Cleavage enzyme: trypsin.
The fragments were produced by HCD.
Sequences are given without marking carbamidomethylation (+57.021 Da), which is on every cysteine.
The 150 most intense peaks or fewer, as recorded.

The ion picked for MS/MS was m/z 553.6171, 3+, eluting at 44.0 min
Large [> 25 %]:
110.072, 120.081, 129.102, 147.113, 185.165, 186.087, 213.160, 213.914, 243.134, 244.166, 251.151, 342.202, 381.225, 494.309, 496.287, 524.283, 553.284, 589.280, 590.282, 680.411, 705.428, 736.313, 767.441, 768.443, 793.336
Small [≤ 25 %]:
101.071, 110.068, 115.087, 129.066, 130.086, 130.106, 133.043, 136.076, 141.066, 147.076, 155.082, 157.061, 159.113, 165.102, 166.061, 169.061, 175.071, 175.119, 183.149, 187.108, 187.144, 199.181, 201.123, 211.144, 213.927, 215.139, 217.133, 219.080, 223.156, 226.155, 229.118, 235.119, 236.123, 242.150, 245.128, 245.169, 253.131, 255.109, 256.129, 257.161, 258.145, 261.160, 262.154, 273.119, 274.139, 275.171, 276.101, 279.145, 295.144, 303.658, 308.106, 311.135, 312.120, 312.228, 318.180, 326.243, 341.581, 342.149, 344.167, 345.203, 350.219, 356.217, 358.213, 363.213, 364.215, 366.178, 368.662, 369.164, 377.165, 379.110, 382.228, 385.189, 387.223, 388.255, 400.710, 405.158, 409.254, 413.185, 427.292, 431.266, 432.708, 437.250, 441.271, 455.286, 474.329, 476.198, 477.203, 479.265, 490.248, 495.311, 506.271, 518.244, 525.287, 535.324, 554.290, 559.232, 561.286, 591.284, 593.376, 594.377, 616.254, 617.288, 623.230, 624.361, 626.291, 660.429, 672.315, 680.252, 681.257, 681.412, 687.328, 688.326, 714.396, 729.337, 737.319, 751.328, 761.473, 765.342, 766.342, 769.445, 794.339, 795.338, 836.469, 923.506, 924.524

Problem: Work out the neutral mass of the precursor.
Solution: 1657.829 Da, i.e. (m/z − 1.00728) × 3.

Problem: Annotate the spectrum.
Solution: 147.113 = y1, 244.166 = y2, 381.225 = y3, 494.309 = y4, 593.376 = y5, 680.411 = y6, 767.441 = y7, 211.144 = b2, 358.213 = b3, 518.244 = b4, 589.280 = b5, 736.313 = b6, 793.336 = b7, 129.102 = y1-18, 130.086 = y1-17, 226.155 = y2-18, 363.213 = y3-18, 672.315 = b6-64, 729.337 = b7-64, 183.149 = a2, 490.248 = a4, 561.286 = a5, 765.342 = a7, 256.129 = internal-VSS-18, 274.139 = internal-VSS, 276.101 = internal-AM(ox)G, 350.219 = internal-VIH, 379.110 = internal-CAM(ox), 387.223 = internal-SSVI, 405.158 = internal-PFC, 437.250 = internal-SVIH, 476.198 = internal-PFCA, 623.230 = internal-PFCAM(ox), 680.252 = internal-PFCAM(ox)G, 110.072 = imm H, 120.081 = imm F, 133.043 = imm C(cam), 130.106 = y1-18+i, 245.169 = y2+i, 364.215 = y3-18+i, 382.228 = y3+i, 477.203 = internal-PFCA+i, 495.311 = y4+i, 590.282 = b5+i, 591.284 = b5+2i, 594.377 = y5+i, 681.257 = internal-PFCAM(ox)G+i, 681.412 = y6+i, 737.319 = b6+i, 766.342 = a7+i, 768.443 = y7+i, 769.445 = y7+2i, 794.339 = b7+i, 795.338 = b7+2i

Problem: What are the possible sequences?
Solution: LPFCAM(ox)GVSSVIHPK
Est. probability: 98%